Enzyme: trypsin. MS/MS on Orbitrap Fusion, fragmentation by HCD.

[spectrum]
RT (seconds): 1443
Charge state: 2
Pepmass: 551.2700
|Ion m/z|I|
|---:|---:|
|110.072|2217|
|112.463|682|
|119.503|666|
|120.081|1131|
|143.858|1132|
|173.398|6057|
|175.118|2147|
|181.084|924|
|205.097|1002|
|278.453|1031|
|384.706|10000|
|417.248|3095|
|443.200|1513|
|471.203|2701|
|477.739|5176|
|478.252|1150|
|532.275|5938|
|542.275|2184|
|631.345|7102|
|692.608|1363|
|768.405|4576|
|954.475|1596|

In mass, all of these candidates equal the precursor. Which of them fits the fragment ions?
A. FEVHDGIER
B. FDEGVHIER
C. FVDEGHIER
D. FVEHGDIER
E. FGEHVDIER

E, peptide FGEHVDIER.

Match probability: 99%
Peak assignments: [(110.072, "immonium H"), (120.081, "immonium F"), (175.118, "y(1)"), (205.097, "b(2)"), (384.706, "y(6)++"), (417.248, "y(3)"), (471.203, "b(4)"), (477.739, "y(8)++"), (532.275, "y(4)"), (631.345, "y(5)"), (768.405, "y(6)"), (954.475, "y(8)")]